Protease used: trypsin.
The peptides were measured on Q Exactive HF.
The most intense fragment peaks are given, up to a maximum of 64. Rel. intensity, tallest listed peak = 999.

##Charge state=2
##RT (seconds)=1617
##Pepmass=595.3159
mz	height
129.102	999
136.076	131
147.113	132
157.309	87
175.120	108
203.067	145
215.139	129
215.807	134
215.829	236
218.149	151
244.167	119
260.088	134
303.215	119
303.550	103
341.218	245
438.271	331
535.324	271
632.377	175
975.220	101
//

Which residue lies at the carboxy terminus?
Lysine, symbol K.

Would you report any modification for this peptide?
Negative.

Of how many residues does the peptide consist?
It has 13 residues.

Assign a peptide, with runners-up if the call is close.
SDGAGVAPPPPPK [99%]

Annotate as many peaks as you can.
129.102 y1-H2O, 147.113 y1, 203.067 b2, 244.167 y2, 260.088 b3, 341.218 y3, 438.271 y4, 535.324 y5, 632.377 y6

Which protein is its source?
Actin cytoskeleton-regulatory complex protein pan1 (pan1, Q4WG58, Aspergillus fumigatus), residues 139 to 151 (not unique: other genes encoding it, 3).

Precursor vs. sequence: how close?
A theoretical m/z of 595.3142 puts the error at +2.8 ppm.

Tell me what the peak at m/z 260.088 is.
The m/z 260.088 peak is b3, meaning the first 3 residues (SDG), charge 1+.